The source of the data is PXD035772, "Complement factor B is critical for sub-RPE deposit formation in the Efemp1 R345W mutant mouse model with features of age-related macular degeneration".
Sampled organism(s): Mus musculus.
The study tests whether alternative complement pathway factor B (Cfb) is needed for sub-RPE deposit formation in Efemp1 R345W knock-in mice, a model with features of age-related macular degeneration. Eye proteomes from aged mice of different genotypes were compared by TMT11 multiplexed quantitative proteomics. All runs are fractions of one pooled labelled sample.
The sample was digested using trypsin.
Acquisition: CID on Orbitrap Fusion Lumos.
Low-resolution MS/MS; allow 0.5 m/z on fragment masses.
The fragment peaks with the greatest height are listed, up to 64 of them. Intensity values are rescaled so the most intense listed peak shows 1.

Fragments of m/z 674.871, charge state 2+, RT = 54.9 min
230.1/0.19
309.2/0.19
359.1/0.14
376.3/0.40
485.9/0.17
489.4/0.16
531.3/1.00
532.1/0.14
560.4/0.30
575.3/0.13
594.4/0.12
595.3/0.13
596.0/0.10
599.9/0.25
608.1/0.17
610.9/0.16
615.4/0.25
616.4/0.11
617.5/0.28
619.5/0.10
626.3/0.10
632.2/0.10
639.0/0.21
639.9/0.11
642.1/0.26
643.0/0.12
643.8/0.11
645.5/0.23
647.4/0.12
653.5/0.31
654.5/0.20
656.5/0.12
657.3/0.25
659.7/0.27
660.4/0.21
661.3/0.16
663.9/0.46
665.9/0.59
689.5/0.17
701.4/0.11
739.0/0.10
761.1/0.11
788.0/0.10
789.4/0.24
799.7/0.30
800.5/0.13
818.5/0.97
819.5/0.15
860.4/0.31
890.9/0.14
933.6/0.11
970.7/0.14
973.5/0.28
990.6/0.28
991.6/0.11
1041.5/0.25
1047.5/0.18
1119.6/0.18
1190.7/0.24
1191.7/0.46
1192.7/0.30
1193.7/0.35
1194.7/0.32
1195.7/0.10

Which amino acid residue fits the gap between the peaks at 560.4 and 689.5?
The interval measures 129.1 and matches glutamate (E), residue mass 129.0.

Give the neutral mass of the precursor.
It is 1347.727 Da, since (m/z − 1.00728) × 2 gives that value.

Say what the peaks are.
[(376.3, "y1"), (489.4, "y2"), (531.3, "b3"), (532.1, "b3 iso1"), (560.4, "y3"), (660.4, "b4"), (665.9, "precursor-18^2"), (689.5, "y4"), (789.4, "b5"), (818.5, "y5"), (819.5, "y5 iso1"), (860.4, "b6"), (933.6, "y6"), (973.5, "b7"), (990.6, "y7"), (991.6, "y7 iso1")]

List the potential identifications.
1) (+229.16)-EGDEEALK(+229.16) [99%]

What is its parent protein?
Ankyrin repeat and SOCS box protein 2 (Asb2, Q8K0L0), residues 115 to 122.

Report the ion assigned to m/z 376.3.
m/z 376.3 corresponds to y1, i.e. the last residue (K), charge 1+.

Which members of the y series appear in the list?
y1, y2, y3, y4, y5, y6 and y7.

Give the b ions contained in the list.
b3, b4, b5, b6 and b7.